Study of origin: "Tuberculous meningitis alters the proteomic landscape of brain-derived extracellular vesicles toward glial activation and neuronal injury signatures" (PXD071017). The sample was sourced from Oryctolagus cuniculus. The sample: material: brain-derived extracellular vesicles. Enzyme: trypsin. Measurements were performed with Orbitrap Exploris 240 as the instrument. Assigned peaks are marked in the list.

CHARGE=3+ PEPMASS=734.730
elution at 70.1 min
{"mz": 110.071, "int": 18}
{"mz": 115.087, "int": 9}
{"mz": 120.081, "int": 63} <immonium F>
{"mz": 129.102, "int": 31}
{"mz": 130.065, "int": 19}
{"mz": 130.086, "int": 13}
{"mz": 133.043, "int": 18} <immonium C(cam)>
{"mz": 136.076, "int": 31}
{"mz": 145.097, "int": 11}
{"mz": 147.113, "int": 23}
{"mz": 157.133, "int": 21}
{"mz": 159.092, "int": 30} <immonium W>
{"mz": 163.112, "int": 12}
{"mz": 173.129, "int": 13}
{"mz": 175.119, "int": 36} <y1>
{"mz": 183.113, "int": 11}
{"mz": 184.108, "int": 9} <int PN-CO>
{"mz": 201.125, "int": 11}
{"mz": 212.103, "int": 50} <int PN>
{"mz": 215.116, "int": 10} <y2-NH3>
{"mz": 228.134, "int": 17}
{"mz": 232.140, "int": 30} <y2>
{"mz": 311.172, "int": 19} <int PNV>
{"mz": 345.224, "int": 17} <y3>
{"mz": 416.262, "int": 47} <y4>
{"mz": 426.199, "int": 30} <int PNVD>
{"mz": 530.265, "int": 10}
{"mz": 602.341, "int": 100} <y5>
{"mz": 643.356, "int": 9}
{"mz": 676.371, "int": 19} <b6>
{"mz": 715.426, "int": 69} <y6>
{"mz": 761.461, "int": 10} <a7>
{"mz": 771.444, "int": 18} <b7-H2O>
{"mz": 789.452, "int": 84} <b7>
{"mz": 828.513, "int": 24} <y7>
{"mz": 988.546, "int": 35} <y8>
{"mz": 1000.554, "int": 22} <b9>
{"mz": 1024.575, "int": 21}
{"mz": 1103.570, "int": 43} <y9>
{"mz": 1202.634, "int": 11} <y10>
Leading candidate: KPTFTTIPNVDC[Carbamidomethyl]LLWAIGR
Estimated probability: 99%
Chemical formula: C101H160N26O27S
Matched intensity: 74%
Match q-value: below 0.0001
Precursor neutral mass: 2201.168 Da